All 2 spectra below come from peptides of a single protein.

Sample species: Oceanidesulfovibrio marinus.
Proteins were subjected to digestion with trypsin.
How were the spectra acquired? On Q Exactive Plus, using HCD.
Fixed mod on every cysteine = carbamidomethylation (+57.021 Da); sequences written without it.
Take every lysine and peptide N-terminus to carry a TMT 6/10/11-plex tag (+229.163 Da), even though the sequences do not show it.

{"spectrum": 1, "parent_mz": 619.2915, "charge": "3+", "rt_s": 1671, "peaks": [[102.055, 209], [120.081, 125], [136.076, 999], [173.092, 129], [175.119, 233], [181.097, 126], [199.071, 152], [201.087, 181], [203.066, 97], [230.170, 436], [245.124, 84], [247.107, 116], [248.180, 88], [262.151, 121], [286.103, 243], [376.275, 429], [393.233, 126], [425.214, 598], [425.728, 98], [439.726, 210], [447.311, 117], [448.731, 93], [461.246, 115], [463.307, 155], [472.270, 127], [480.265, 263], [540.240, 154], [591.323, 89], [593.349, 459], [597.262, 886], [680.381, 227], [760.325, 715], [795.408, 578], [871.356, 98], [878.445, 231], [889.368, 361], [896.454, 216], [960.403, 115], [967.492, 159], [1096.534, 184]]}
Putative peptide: YSISDTAEYGDYSR [near certain, 99%]
Explained peaks:
- Imm-E, 102.055
- Imm-Y, 136.076
- int TA, 173.092
- y1, 175.119
- int AE, 201.087
- int SD, 203.066
- tag ion, 230.170
- y2-NH3, 245.124
- y2, 262.151
- b1, 393.233
- y3, 425.214
- b2, 480.265
- y4, 540.240
- b3, 593.349
- y5, 597.262
- b4, 680.381
- y6, 760.325
- b5, 795.408
- y7-H2O, 871.356
- b6-H2O, 878.445
- y7, 889.368
- b6, 896.454
- y8, 960.403
- b7, 967.492
- b8, 1096.534

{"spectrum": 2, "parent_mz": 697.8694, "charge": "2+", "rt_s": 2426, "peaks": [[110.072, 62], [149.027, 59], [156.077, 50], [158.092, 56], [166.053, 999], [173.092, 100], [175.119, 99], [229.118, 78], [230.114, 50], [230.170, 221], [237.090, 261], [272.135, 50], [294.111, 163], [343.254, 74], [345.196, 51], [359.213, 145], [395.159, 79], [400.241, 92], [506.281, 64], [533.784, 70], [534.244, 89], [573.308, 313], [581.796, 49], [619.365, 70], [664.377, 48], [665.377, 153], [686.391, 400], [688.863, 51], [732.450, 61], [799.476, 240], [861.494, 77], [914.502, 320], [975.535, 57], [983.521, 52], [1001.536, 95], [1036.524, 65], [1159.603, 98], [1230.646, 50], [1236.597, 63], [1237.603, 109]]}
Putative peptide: EFILENMGGR [near certain, 99%]
Explained peaks:
- y1-NH3, 158.092
- y1, 175.119
- tag ion, 230.170
- y3-NH3, 272.135
- b1, 359.213
- b2, 506.281
- y5, 534.244
- b3, 619.365
- parent-H2O^2, 688.863
- b4, 732.450
- b5, 861.494
- b6, 975.535
- y9, 1036.524

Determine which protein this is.
Ketol-acid reductoisomerase (NADP(+)) (ilvC, A0A6P1ZGI2).

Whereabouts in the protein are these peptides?
YSISDTAEYGDYSR (247-260), EFILENMGGR (288-297).

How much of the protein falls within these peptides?
They cover 24 of 328 residues (7%).